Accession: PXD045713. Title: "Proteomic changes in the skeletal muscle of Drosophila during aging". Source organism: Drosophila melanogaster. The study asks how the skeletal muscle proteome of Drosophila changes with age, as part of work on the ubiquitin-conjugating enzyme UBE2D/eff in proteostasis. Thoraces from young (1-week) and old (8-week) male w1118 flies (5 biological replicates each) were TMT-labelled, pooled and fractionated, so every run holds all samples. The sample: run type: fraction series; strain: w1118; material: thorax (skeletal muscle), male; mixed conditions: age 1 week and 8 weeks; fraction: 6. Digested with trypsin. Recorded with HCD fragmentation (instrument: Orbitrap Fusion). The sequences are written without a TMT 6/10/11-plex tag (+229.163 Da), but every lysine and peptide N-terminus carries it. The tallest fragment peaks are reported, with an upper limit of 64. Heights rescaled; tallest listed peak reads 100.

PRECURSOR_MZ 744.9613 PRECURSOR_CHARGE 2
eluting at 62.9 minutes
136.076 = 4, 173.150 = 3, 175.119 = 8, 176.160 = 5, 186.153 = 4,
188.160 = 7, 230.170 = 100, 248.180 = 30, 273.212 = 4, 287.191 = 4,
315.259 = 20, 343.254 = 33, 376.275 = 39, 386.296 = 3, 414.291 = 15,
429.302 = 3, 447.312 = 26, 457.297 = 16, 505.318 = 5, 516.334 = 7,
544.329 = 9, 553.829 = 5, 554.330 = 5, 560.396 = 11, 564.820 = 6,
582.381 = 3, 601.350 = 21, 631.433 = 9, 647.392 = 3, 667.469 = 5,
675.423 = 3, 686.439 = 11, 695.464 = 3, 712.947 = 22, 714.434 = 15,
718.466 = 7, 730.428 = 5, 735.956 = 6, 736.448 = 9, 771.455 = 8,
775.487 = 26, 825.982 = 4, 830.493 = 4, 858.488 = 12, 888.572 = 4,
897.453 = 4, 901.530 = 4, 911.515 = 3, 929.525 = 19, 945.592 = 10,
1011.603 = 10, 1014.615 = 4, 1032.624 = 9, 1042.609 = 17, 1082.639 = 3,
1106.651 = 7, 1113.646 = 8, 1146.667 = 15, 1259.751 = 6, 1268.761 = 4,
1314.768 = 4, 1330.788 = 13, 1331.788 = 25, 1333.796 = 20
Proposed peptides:
1. LNSGIGSAIAK | 99%
Modified residues: only the fixed ones; Formula: C60[13C]8H119N15[15N]2O19; Monoisotopic mass: 1487.9077 Da; Bond coverage: 10 of 10; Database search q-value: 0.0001
Peak annotations:
y1 +K	376.275
y2 +A	447.312
y3 +I	560.396
y4 +A	631.433
y5 +S	718.466
y6 +G	775.487
y7 +I	888.572
y8 +G	945.592
y9 +S	1032.624
y10 +N	1146.667
b1 +L	343.254
b2 +N	457.297
b3 +S	544.329
b4 +G	601.350
b5 +I	714.434
b6 +G	771.455
b7 +S	858.488
b8 +A	929.525
b9 +I	1042.609
b10 +A	1113.646
y9-H2O	1014.615
b8-H2O	911.515
a1	315.259
a2	429.302
a3	516.334
a5	686.439
a7	830.493
a8	901.530
prec-H2O 2+	735.956
prec-NH3 2+	736.448
intact tag	230.170